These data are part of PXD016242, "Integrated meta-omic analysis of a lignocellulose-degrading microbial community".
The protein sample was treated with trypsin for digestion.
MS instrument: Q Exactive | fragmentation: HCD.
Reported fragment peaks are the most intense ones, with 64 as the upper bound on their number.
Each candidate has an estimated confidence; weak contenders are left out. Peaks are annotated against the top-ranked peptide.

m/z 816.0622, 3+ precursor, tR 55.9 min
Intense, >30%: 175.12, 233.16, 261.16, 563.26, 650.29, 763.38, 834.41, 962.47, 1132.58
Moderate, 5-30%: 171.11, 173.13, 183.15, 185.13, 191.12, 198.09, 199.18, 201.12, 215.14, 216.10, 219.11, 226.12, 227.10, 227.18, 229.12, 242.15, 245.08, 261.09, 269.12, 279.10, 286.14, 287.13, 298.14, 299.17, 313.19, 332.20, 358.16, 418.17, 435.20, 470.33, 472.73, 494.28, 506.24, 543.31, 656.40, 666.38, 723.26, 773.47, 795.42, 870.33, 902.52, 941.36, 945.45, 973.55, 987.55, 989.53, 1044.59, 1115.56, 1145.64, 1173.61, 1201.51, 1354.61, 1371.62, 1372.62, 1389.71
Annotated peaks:
* 175.12 = y1 +R
* 435.20 = y3 +ME
* 506.24 = y4 +A
* 563.26 = y5 +G
* 650.29 = y6 +S
* 763.38 = y7 +L
* 834.41 = y8 +A
* 962.47 = y9 +Q
* 1132.58 = y11 +GL
* 261.16 = b2 +FI
* 332.20 = b3 +A
* 1201.51 = b12
* 1371.62 = b14 +IG
* 287.13 = y2-NH3
* 418.17 = y3-NH3
* 945.45 = y9-NH3
* 472.73 = y9-H2O^2
* 233.16 = a2
* 171.11 = int IG
* 173.13 = int LS-CO
* 185.13 = int IA
* 191.12 = int AF-CO
* 198.09 = int GGT-H2O
* 201.12 = int LS
* 216.10 = int GGT
* 219.11 = int AF
* 229.12 = int DI
* 242.15 = int LQ
* 261.09 = int ME
* 279.10 = int YD
* 286.14 = int DIG
* 299.17 = int GLQ
* 313.19 = int LQA
* 1372.62 = b14 iso1
Candidates, best first: {"FIAFGGDGGTYDIGLQALSGAMER": 0.99}
Modifications: none
Molecular formula: C108H164N28O35S
Calculated mass: 2445.1635 Da
Share of listed intensity explained: 73%
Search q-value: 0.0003
Source protein: Thiamine pyrophosphate TPP-binding domain-containing protein (Cthe_2393, A3DI16)
Location: 103-126
Protein's organism: Acetivibrio thermocellus
Neutral mass: 2445.165 Da
Order not fixed by the main ion series: F1-I2, F4-D12, M22-E23